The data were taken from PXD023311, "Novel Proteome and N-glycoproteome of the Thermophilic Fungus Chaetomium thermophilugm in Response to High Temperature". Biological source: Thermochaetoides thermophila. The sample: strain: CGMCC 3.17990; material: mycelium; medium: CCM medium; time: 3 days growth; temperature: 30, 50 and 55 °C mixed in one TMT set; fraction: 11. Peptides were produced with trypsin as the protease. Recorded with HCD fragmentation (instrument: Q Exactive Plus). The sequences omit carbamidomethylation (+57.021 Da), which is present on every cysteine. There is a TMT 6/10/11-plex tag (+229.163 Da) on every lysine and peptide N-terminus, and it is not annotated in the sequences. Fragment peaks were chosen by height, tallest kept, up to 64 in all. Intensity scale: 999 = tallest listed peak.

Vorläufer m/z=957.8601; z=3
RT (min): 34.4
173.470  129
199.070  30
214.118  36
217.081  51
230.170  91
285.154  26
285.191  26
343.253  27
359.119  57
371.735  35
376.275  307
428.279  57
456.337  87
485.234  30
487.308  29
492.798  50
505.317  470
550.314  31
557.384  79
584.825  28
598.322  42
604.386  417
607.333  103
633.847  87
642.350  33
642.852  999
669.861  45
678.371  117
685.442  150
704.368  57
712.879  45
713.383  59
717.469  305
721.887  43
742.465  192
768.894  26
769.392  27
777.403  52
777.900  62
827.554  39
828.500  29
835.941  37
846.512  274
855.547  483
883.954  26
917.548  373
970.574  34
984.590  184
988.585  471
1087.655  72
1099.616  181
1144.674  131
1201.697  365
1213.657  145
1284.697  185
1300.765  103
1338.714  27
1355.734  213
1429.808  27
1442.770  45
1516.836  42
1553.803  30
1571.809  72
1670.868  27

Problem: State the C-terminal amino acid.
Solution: Lysine, symbol K.

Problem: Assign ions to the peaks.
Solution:
internal SE-H2O	199.070
internal VGG	214.118
internal SE	217.081
tag ion	230.170
internal GGVA	285.154
b1	343.253
internal EDN	359.119
y1	376.275
b2	456.337
y2-H2O	487.308
y2	505.317
b3	557.384
y3	604.386
b4	685.442
y4	717.469
b5	742.465
a6	827.554
y5-H2O	828.500
y5	846.512
b6	855.547
y6	917.548
y7-H2O	970.574
b7	984.590
y7	988.585
y8	1087.655
b8	1099.616
y9	1144.674
y10	1201.697
b9	1213.657
b10	1284.697
y11	1300.765
b11-NH3	1338.714
b11	1355.734
y12	1429.808
b12	1442.770
y13	1516.836
b13-H2O	1553.803
b13	1571.809
b14	1670.868

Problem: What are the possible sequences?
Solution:
1. LLTQGIEDNAASEVGGVAAELVEK (confidence 0.99)